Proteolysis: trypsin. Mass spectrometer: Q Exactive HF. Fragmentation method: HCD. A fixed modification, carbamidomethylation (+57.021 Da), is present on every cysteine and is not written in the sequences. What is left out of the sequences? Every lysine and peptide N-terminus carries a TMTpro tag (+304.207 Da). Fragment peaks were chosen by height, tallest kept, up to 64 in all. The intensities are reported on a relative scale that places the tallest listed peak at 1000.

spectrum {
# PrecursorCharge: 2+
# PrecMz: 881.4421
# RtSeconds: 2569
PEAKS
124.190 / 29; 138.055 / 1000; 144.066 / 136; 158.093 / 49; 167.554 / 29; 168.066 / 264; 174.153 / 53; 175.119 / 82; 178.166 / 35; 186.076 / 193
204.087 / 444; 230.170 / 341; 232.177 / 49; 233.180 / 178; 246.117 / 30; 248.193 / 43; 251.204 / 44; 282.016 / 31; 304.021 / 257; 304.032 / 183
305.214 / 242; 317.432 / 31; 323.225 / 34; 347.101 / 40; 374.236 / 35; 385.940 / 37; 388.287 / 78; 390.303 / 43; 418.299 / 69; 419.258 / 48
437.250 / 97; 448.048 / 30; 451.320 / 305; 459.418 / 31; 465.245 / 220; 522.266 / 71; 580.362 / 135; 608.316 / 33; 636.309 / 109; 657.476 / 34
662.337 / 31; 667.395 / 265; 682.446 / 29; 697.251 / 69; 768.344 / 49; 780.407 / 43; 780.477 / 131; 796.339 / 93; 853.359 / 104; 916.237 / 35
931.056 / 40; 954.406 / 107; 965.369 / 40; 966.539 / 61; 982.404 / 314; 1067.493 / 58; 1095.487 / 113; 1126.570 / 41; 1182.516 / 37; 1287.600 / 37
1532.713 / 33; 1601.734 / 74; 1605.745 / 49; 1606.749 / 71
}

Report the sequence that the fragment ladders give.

The precursor at m/z 881.4421 with charge 2+ has a neutral mass of 1760.870 Da.

Stepping through the y ions from the C-terminus, beginning from water plus a proton (19.018):
y1 451.320: +432.302 = K(+304.21)
y2 580.362: +129.042 = E
y3 667.395: +87.033 = S
y4 780.477: +113.082 = L/I
y? 966.539: +186.062 = perhaps W, or A + D, or E + G (order unknown)
y? 1126.570: +160.031 = C(+57.02)
MH+ - last y ion: 635.31 = residues left unassigned

The b ions, taken from the N-terminus, build up from a proton (1.007):
b1 465.245: +464.238 = C(+57.02) with the terminal +304.21
b2 522.266: +57.021 = G
b3 636.309: +114.043 = N
b4 796.339: +160.030 = C(+57.02)
b5 853.359: +57.020 = G
b6 982.404: +129.045 = E
b7 1095.487: +113.083 = L/I
b8 1182.516: +87.029 = S
Going from the last b ion to the whole peptide (MH+ minus water): 561.35 = perhaps E + K(+304.21) (order unknown)

Peptide: CGNCGEISEK | calculated mass: 1760.868 Da. These steps cannot tell L from I.

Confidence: confident
What each peak is: y1 (451.320); y2 (580.362); y3 (667.395); y4 (780.477); y6 (966.539); y7 (1126.570); b1 (465.245); b2 (522.266); b3 (636.309); b4 (796.339); b5 (853.359); b6 (982.404); b7 (1095.487); b8 (1182.516); b6-NH3 (965.369); a1 (437.250); a3 (608.316); a4 (768.344); a6 (954.406); a7 (1067.493); int(CGE) (347.101); intact tag (305.214)